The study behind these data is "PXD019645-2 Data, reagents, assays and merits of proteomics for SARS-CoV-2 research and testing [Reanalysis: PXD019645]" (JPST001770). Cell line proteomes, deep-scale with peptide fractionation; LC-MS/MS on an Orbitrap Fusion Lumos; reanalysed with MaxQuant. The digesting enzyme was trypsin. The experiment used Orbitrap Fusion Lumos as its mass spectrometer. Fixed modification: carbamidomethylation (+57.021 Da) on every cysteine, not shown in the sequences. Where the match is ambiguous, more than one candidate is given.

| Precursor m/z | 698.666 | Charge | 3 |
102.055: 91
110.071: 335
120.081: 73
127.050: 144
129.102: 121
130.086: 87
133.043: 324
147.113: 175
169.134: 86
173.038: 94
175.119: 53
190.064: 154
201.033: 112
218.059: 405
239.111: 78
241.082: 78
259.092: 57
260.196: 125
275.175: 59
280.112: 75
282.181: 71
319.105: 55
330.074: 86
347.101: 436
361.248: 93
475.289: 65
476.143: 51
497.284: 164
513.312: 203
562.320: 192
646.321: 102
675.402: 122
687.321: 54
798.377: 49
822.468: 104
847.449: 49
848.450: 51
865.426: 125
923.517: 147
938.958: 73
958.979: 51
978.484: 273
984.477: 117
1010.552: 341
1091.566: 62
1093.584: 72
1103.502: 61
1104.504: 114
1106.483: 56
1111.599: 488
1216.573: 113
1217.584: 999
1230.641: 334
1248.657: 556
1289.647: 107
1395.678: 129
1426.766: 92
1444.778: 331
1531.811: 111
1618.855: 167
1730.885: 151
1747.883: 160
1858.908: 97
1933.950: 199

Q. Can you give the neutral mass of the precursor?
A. The calculation (m/z − 1.00728) × 3 returns 2092.976 Da.

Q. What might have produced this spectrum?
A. CGEESSPVHTSTFLSNTLK [99%]

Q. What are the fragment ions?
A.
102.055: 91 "imm. E"
110.071: 335 "imm. H"
120.081: 73 "imm. F"
127.050: 144 "?"
129.102: 121 "y1-H2O"
130.086: 87 "y1-NH3"
133.043: 324 "a1"
147.113: 175 "y1"
169.134: 86 "?"
173.038: 94 "?"
175.119: 53 "?"
190.064: 154 "a2"
201.033: 112 "?"
218.059: 405 "b2"
239.111: 78 "?"
241.082: 78 "internal EE-H2O"
259.092: 57 "internal EE"
260.196: 125 "y2"
275.175: 59 "?"
280.112: 75 "?"
282.181: 71 "?"
319.105: 55 "a3"
330.074: 86 "?"
347.101: 436 "b3"
361.248: 93 "y3"
475.289: 65 "y4"
476.143: 51 "b4"
497.284: 164 "?"
513.312: 203 "?"
562.320: 192 "y5"
646.321: 102 "?"
675.402: 122 "y6"
687.321: 54 "?"
798.377: 49 "?"
822.468: 104 "y7"
847.449: 49 "?"
848.450: 51 "?"
865.426: 125 "?"
923.517: 147 "y8"
938.958: 73 "y17++"
958.979: 51 "?"
978.484: 273 "?"
984.477: 117 "?"
1010.552: 341 "y9"
1091.566: 62 "?"
1093.584: 72 "y10-H2O"
1103.502: 61 "?"
1104.504: 114 "?"
1106.483: 56 "?"
1111.599: 488 "y10"
1216.573: 113 "?"
1217.584: 999 "?"
1230.641: 334 "y11-H2O"
1248.657: 556 "y11"
1289.647: 107 "?"
1395.678: 129 "?"
1426.766: 92 "y13-H2O"
1444.778: 331 "y13"
1531.811: 111 "y14"
1618.855: 167 "y15"
1730.885: 151 "?"
1747.883: 160 "y16"
1858.908: 97 "y17-H2O"
1933.950: 199 "y18"

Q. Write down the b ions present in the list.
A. b2, b3 and b4.

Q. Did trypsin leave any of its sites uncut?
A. No.

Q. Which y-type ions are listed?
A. y1, y2, y3, y4, y5, y6, y7, y8, y9, y10, y11, y13, y14, y15, y16, y17 and y18.